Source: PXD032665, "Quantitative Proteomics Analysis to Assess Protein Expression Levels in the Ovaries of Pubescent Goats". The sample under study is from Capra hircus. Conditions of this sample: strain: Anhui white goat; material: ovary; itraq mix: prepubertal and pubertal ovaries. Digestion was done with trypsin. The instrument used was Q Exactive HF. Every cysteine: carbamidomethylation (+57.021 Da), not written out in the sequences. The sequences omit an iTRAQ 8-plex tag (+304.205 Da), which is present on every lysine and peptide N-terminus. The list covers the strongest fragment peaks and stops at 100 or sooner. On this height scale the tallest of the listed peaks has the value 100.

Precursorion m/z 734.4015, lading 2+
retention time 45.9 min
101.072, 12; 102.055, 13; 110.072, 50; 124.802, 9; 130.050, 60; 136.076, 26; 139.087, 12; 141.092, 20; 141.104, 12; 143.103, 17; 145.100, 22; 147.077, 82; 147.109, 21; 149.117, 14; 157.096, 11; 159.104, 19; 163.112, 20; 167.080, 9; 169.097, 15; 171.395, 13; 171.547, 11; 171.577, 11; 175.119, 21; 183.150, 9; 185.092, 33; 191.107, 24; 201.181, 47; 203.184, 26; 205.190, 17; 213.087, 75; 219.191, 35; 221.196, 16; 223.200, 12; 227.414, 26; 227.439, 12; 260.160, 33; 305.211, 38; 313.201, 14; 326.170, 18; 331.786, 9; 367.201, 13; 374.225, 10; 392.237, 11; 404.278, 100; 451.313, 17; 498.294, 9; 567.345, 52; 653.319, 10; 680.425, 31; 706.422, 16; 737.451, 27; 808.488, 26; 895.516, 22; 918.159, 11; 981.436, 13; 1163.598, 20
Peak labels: 101.072 -> immonium Q | 130.050 -> y_1-NH3+ | 136.076 -> immonium Y | 147.077 -> y_1+ | 260.160 -> y_2+ | 305.211 -> whole tag | 326.170 -> int PDL | 404.278 -> b_1+ | 567.345 -> b_2+ | 680.425 -> b_3+ | 737.451 -> b_4+ | 808.488 -> b_5+ | 895.516 -> b_6+
Hits:
1. VYLGASTPDLQ	confident
Mass error: -2.7 ppm
Measured neutral mass: 1466.788 Da
Stretches of unproven order: T7-D9